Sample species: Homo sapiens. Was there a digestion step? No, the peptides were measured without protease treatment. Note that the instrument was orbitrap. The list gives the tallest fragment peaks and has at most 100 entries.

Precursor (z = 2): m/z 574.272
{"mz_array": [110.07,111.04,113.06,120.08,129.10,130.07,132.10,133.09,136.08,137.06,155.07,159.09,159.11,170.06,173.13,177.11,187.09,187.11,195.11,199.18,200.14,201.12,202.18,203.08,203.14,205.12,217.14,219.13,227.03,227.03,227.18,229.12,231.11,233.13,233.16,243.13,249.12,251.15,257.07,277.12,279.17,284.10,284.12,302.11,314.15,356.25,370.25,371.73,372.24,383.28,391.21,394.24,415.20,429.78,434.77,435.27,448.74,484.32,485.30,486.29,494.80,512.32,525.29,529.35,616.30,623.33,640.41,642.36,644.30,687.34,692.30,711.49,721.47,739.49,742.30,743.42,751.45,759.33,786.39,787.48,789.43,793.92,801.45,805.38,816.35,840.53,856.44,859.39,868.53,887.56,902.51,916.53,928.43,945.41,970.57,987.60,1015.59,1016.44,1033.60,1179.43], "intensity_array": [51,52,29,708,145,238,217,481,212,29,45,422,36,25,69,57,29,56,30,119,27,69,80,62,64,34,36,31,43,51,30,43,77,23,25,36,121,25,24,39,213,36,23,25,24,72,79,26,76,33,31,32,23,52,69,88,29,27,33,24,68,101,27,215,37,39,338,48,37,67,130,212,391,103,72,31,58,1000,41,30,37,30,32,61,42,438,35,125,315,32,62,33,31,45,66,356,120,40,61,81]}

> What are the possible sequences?
#1 REESAADWAL | 98%

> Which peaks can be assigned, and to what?
132.10	y1
159.09	Imm-W
203.14	y2
415.20	b3
616.30	a6
644.30	b6
742.30	b7-NH3
759.33	b7
945.41	b8
1016.44	b9

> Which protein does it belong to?
Drebrin (DBN1, Q16643), residues 22 to 31.

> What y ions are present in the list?
y1 and y2.

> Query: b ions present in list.
b3, b6, b7, b8 and b9.

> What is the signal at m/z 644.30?
m/z 644.30 represents b6, namely the first 6 residues (REESAA), charge 1+.